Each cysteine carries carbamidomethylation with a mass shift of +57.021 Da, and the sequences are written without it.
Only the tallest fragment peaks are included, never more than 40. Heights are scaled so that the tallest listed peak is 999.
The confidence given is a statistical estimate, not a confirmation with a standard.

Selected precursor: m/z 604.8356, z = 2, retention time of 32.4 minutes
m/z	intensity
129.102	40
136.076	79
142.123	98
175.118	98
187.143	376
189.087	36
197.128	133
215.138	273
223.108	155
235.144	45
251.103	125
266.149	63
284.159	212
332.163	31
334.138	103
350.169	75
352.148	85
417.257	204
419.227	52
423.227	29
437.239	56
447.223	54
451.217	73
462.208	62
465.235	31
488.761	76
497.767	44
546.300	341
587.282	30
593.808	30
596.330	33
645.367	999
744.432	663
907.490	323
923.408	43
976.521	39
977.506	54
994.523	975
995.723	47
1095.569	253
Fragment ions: 175.118: y1; 417.257: y2; 546.300: y3; 645.367: y4; 744.432: y5; 907.490: y6; 994.523: y7; 497.767: y7++; 1095.569: y8; 215.138: b2; 465.235: b4; 976.521: y7-H2O; 977.506: y7-NH3; 488.761: y7-H2O++; 197.128: b2-H2O; 284.159: b3-H2O; 447.223: b4-H2O; 187.143: a2; 437.239: a4; 596.330: precursor-NH3++; 189.087: int. TS; 223.108: int. SY-CO; 251.103: int. SY; 334.138: int. TSY-H2O; 350.169: int. SYV; 352.148: int. TSY; 451.217: int. TSYV; 136.076: imm Y
Peptide matches:
- ITSYVVEK(+114.04)R: 99%
Modifications: a diglycine remnant of ubiquitin on K8
Formula: C53H89N15O17
Share of listed intensity explained: 91%
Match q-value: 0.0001
Neutral mass: 1207.657 Da
Stretches of unproven order: none

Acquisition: The material is from Mus musculus. Sample conditions: material: tibialis anterior muscle (pooled); extract: diGly (K-ε-GG) ubiquitin remnant peptide enrichment. Proteolysis: trypsin. Acquisition: HCD on Orbitrap Fusion Lumos.